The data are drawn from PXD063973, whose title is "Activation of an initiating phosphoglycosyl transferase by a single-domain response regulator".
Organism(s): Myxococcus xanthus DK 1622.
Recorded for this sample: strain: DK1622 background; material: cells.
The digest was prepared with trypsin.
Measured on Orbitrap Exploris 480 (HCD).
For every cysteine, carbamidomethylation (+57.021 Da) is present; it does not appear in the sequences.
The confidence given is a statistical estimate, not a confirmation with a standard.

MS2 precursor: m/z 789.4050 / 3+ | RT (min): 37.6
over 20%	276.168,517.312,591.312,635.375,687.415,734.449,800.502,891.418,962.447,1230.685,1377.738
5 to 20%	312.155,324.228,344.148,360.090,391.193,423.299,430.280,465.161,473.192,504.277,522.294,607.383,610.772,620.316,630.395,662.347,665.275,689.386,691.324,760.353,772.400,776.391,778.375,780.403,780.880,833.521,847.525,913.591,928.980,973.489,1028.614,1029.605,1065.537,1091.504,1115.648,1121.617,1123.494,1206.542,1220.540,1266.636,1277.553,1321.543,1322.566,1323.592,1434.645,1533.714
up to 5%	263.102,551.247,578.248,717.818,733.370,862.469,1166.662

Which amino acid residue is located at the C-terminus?
It is arginine (R).

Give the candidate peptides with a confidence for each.
VVPDVPLLVIDDEADNASIDTR
Reliability: secure

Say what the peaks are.
y2 276.168
y3 391.193
y4 504.277
y5 591.312
y6 662.347
y7 776.391
y8 891.418
y9 962.447
y10 1091.504
y11 1206.542
y12 1321.543
y13 1434.645
y13^2+ 717.818
y14 1533.714
y17^2+ 928.980
b8 833.521
int VPD 312.155
int PLL 324.228
int IDD 344.148
int VPLL 423.299
int IDDE 473.192
int PDVPL 522.294
int PDVPLL 635.375

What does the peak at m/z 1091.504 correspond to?
m/z 1091.504 represents y10, namely the last 10 residues (EADNASIDTR), charge 1+.

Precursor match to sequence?
The error is -3.4 ppm relative to the theoretical m/z of 789.4077.